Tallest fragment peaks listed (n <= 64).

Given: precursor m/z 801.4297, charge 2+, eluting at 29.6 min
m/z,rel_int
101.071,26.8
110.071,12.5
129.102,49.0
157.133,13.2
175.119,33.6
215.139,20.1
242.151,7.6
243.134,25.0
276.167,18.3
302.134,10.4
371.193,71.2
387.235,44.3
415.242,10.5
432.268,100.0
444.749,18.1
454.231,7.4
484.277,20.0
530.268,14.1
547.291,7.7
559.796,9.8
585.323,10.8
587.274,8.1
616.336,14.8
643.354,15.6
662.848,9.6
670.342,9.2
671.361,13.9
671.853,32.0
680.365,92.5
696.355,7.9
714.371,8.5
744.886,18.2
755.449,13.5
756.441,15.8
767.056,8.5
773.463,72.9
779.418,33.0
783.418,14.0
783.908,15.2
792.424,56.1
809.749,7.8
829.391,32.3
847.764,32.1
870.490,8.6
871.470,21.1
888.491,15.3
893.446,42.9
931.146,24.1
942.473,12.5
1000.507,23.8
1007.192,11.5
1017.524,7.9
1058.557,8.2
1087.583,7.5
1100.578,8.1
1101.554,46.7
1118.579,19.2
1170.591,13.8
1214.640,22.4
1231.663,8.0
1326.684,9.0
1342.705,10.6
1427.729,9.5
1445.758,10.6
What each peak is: 101.071 -> Q immonium, 175.119 -> y1, 215.139 -> a2, 242.151 -> internal QL, 243.134 -> b2, 276.167 -> y2, 371.193 -> b3, 387.235 -> y6^2+, 415.242 -> y3-NH3, 432.268 -> y3, 444.749 -> y7^2+, 484.277 -> b4, 530.268 -> y4-NH3, 547.291 -> y4, 559.796 -> y9^2+, 585.323 -> b5, 616.336 -> y10^2+, 643.354 -> y5-NH3, 671.361 -> y11-H2O^2+, 671.853 -> y11-NH3^2+, 680.365 -> y11^2+, 696.355 -> b6-H2O, 714.371 -> b6, 744.886 -> y12^2+, 755.449 -> y6-H2O, 756.441 -> y6-NH3, 773.463 -> y6, 792.424 -> p-H2O^2+, 829.391 -> b7, 871.470 -> y7-NH3, 888.491 -> y7, 942.473 -> b8, 1000.507 -> y8-NH3, 1017.524 -> y8, 1100.578 -> y9-H2O, 1101.554 -> y9-NH3, 1118.579 -> y9, 1170.591 -> b10, 1214.640 -> y10-NH3, 1231.663 -> y10, 1326.684 -> b11, 1342.705 -> y11-NH3, 1427.729 -> b12
Assignment: LEQLTEDLLDRTR - confident, 99%
Mods: none
Chemical formula: C67H116N20O25
Error: +1.7 ppm
Explained intensity: 76%
Organism: Akkermansia muciniphila
Measured neutral mass: 1600.845 Da

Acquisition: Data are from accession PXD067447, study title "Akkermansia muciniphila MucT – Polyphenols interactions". The sample originates from Akkermansia muciniphila ATCC BAA-835. Recorded for this sample: strain: MucT (ATCC BAA-835); material: cells; medium: basal medium; treatment: vehicle control; time: 12 h. The peptides result from digestion with trypsin. Acquired on Orbitrap Exploris 480 with HCD.